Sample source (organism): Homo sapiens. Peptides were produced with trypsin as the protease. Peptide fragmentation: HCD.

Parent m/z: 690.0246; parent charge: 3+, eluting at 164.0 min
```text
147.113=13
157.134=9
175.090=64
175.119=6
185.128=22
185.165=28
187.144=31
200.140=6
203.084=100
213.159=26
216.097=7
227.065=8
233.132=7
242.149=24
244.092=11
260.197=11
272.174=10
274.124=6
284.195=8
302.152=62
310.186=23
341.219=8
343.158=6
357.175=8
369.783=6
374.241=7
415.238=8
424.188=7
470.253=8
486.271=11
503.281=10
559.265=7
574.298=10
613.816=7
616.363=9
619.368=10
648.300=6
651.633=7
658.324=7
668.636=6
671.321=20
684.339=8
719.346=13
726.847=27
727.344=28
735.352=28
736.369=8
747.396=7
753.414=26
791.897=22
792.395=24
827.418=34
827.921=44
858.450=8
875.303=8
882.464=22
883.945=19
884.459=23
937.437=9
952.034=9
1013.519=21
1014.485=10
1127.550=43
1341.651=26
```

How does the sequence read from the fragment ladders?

In neutral form, the 3+ precursor at m/z 690.0246 has a mass of 2067.052 Da.

y series, read from the C-terminus, starting from water plus a proton (19.018):
y1 147.113: +128.095 = K
y2 260.197: +113.084 = L/I
y3 374.241: +114.044 = N
y4 503.281: +129.040 = E
y5 616.363: +113.082 = L/I
y6 753.414: +137.051 = H
y7 882.464: +129.050 = E
y8 1013.519: +131.055 = M
y9 1127.550: +114.031 = N
y11 1341.651: +214.101 = a gap, perhaps D + V
Between the last y ion and the whole peptide (MH+): 726.41 = an unresolved gap

b series, read from the N-terminus, beginning at a proton (1.007):
b2 203.084: +202.077 = a gap, perhaps A + M, or D + S, or T + T
b3 302.152: +99.068 = V
b4 415.238: +113.086 = L/I
b5 486.271: +71.033 = A

Given the precursor mass, the b ion at 486.271 and the y ion at 1341.651 break bonds that are 241.14 apart: a gap, perhaps L/I + Q

Together the steps give (202.077 Da)VLA(241.14 Da)(214.101 Da)NMEHLENLK, with each open stretch written as its mass. Mass does not tell L from I, so L stands for either.

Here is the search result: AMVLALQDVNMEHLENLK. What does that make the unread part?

AM weighs 202.078, for the gap of 202.077.
LQ weighs 241.143, for the gap of 241.14.
DV weighs 214.095, for the gap of 214.101.
Total: 2067.049 Da calculated, 2067.052 Da from the precursor.

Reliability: very high
Explained peaks: [(147.113, "y1"), (260.197, "y2"), (374.241, "y3"), (503.281, "y4"), (616.363, "y5"), (753.414, "y6"), (882.464, "y7"), (1013.519, "y8"), (1127.550, "y9"), (613.816, "y10^2"), (1341.651, "y11"), (671.321, "y11^2"), (735.352, "y12^2"), (791.897, "y13^2"), (827.418, "y14^2"), (883.945, "y15^2"), (203.084, "b2"), (302.152, "b3"), (415.238, "b4"), (486.271, "b5"), (726.847, "b13^2"), (175.090, "a2"), (684.339, "prec-NH3^3"), (157.134, "int. LA-CO"), (185.128, "int. LA"), (185.165, "int. VL-CO"), (213.159, "int. VL"), (216.097, "int. QD-CO"), (242.149, "int. LQ"), (244.092, "int. QD"), (284.195, "int. VLA"), (343.158, "int. QDV"), (357.175, "int. LQD"), (727.344, "b13^2 13C"), (792.395, "y13^2 13C"), (827.921, "y14^2 13C")]